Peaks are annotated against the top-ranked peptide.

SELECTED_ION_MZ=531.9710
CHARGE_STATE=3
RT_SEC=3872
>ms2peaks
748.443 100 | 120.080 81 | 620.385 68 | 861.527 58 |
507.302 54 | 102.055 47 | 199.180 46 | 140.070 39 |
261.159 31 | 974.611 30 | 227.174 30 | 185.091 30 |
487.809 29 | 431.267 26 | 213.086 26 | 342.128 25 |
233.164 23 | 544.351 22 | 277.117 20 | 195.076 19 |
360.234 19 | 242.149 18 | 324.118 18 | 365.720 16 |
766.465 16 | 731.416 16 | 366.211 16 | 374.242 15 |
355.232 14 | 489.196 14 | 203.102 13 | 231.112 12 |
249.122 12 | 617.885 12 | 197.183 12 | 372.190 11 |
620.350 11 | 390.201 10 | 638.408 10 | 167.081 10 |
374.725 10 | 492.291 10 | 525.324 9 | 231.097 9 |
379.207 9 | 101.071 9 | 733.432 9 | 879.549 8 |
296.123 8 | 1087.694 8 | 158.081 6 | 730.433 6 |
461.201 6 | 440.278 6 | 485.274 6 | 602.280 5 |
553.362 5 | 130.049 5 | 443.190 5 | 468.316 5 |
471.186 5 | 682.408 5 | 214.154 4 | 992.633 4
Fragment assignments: 748.443 -> y6 | 120.080 -> immonium F | 620.385 -> y5 | 861.527 -> y7 | 507.302 -> y4 | 102.055 -> a1 | 199.180 -> int. LL-CO | 261.159 -> int. FL | 974.611 -> y8 | 227.174 -> int. LL | 487.809 -> y8^2 | 431.267 -> y7^2 | 213.086 -> b2-H2O | 342.128 -> b3-H2O | 233.164 -> int. FL-CO | 544.351 -> y9^2 | 277.117 -> int. EF | 360.234 -> y3 | 242.149 -> int. IQ | 731.416 -> y6-NH3 | 366.211 -> y6-NH3^2 | 374.242 -> int. FLL | 355.232 -> int. LIQ | 489.196 -> b4-H2O | 203.102 -> a2 | 249.122 -> int. EF-CO | 617.885 -> y10^2 | 372.190 -> int. EFL-H2O | 390.201 -> int. EFL | 374.725 -> y6^2 | 231.097 -> b2 | 101.071 -> immonium Q | 1087.694 -> y9 | 602.280 -> b5-H2O | 468.316 -> int. LLIQ | 682.408 -> y11^2 | 214.154 -> int. IQ-CO
Best match: ETEFLLIQIFGRK
Estimated probability: 0.99
PTMs: none | Formula: C75H120N18O20 | Mass error: -0.9 ppm | Bond coverage: 9 of 12 | From protein: Evolutionarily conserved signaling intermediate in Toll pathway, mitochondrial (ECSIT, Q9BQ95) | Organism: Homo sapiens | Observed mass: 1592.891 Da

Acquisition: Taxon: Homo sapiens. The sample: strain: HEK293; material: cells; method: SILAC labelling; fraction: 12. Protease used: trypsin. The peptide ions were fragmented by HCD.